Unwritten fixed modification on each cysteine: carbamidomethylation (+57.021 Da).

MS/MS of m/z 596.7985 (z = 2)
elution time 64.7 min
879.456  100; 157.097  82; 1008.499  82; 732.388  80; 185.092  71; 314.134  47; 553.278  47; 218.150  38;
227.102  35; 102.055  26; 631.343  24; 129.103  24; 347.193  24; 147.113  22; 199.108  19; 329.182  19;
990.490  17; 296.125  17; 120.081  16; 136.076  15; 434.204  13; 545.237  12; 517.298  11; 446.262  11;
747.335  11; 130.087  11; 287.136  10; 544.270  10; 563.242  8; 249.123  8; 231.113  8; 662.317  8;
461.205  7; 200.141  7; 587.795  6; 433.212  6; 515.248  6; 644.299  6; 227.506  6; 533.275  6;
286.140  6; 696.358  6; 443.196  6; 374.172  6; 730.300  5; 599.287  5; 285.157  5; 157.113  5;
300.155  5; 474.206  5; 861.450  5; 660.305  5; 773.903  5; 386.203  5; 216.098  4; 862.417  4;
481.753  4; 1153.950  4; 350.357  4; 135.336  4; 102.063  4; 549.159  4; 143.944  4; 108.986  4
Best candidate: SPEFTNAVEAK
How sure: very high
Runners-up: n/a
Mods: none
Chemical formula: C52H81N13O19
Monoisotopic mass: 1191.5772 Da
Precursor error: +4.4 ppm
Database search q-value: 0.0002
Fragment matches: y1+ 147.113 | y2+ 218.150 | y3+ 347.193 | y4+ 446.262 | y5+ 517.298 | y6+ 631.343 | y7+ 732.388 | y8+ 879.456 | y9+ 1008.499 | y10++ 553.278 | b2+ 185.092 | b3+ 314.134 | b4+ 461.205 | b7+ 747.335 | y1-H2O+ 129.103 | y1-NH3+ 130.087 | y2-H2O+ 200.141 | y3-H2O+ 329.182 | y8-H2O+ 861.450 | y9-H2O+ 990.490 | y10-H2O++ 544.270 | b3-H2O+ 296.125 | b4-H2O+ 443.196 | b7-NH3+ 730.300 | a2+ 157.097 | a3+ 286.140 | p-H2O++ 587.795 | internal PE-CO 199.108 | internal TN 216.098 | internal PE 227.102 | internal FT-H2O 231.113 | internal FT 249.123 | internal NAV 285.157 | internal TNA 287.136 | internal AVE 300.155 | internal PEF 374.172 | internal TNAV 386.203 | internal FTNA 434.204 | imm. E 102.055 | imm. F 120.081

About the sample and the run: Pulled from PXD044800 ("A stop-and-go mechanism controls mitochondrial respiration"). Species sampled: Saccharomyces cerevisiae. Sample conditions: material: mitochondria. Peptides were produced with trypsin as the protease. Instrument for these spectra: Orbitrap Exploris 480.